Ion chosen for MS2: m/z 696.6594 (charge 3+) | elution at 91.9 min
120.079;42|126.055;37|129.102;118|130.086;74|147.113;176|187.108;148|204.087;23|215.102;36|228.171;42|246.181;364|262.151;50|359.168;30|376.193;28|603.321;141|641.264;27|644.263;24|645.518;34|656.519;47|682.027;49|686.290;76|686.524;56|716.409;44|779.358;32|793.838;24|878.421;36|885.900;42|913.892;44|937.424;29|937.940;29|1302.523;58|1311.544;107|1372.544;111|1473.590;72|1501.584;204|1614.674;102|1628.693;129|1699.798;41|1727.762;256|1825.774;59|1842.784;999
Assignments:
- b15, 1842.784
- y2, 246.181
- b14, 1727.762
- b12, 1501.584
- y1, 147.113
- a2, 187.108
- y1-H2O, 129.102
- b11, 1372.544
- b13, 1614.674
- y1-NH3, 130.086
- a12, 1473.590
- b15-NH3, 1825.774
- y6, 716.409
- y2-H2O, 228.171
- b2, 215.102
- y15 2+, 937.424
First choice: DVMQQQLAEYQELLDVK with a calcium ion in place of two protons (+37.947 Da) (unlocalised) (0.40) / other (0.60)
Measured neutral mass: 2086.956 Da

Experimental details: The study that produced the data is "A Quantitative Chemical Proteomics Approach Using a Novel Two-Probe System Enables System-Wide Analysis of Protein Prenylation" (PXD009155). The study's record names Homo sapiens and Mus musculus. Digestion: trypsin. Data acquired on Q Exactive.